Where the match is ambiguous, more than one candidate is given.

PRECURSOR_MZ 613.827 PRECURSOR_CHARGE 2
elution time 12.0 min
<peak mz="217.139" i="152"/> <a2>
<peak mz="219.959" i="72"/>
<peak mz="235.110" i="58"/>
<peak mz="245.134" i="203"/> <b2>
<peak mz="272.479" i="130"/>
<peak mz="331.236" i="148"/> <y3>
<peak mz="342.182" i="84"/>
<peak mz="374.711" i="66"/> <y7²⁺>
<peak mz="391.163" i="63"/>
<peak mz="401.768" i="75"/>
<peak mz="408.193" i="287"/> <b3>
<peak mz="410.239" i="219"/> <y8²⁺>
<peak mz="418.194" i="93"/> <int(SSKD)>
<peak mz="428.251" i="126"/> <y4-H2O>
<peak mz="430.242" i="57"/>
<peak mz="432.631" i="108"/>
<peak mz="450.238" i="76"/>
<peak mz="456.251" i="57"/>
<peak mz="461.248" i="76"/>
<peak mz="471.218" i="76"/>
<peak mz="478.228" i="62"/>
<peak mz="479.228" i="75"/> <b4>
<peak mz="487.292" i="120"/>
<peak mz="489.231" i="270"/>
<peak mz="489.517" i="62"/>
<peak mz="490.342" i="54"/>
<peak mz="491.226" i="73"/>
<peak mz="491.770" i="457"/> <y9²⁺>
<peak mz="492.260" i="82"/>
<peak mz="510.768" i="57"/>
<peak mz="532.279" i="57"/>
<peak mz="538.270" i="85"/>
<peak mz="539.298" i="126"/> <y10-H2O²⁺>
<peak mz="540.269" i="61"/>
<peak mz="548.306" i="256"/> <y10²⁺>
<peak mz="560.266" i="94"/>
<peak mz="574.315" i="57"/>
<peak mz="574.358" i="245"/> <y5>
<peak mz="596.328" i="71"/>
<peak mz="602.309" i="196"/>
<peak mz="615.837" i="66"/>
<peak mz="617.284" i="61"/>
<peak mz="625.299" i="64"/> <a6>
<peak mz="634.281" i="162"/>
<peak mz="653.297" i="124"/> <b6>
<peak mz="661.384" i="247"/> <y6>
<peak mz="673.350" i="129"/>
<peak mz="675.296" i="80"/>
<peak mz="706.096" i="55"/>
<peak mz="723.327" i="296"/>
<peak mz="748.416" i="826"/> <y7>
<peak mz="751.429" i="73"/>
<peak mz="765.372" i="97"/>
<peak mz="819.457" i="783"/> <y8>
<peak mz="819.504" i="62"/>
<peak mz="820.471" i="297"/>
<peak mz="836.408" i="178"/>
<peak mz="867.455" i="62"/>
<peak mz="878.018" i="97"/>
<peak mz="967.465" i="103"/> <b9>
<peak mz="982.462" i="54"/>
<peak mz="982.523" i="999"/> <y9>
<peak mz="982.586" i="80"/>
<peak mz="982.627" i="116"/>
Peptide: MIYASSKDAIK - 99%
Modifications: none; Elemental formula: C54H91N13O17S; Calculated mass: 1225.6377 Da; Backbone bonds with an ion: 8 of 10; Observed mass: 1225.639 Da; Stretches of unproven order: K7-D8, I10-K11

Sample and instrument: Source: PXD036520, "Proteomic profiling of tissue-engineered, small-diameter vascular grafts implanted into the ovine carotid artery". Sample from Ovis aries. The peptides result from digestion with trypsin. Acquired on timsTOF Pro.